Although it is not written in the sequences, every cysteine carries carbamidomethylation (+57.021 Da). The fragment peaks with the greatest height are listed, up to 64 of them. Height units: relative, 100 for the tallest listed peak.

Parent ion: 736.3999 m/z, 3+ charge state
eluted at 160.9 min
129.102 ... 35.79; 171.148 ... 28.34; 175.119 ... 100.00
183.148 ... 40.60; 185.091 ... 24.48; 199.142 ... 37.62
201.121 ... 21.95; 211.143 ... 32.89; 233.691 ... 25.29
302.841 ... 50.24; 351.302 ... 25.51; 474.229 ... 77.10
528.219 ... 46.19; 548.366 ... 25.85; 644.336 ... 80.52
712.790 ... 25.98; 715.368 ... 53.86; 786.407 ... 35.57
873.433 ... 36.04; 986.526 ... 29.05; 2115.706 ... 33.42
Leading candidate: VVPLPGACAAITALSAAGLPSDR (highly likely)
Monoisotopic mass: 2206.1780 Da
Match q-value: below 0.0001
Source protein: Ribosomal RNA small subunit methyltransferase I (rsmI, B4EXP3)
Protein positions: 116-138
Observed mass: 2206.178 Da
Fragment matches:
- 175.119: y1
- 474.229: y4
- 644.336: y6
- 715.368: y7
- 786.407: y8
- 873.433: y9
- 986.526: y10
- 199.142: b2
- 171.148: a2
- 183.148: int PL-CO
- 185.091: int PS
- 201.121: int LS
- 211.143: int PL
- 528.219: int PGACAA

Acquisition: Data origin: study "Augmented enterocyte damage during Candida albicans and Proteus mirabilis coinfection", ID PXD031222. Species listed for the study: Candida albicans and Proteus mirabilis HI4320. The sample: strain: HI4320; medium: KBM cell culture medium; treatment: none (unconditioned medium); time: 5 h. The digesting enzyme was trypsin. The spectra were recorded on Q Exactive HF.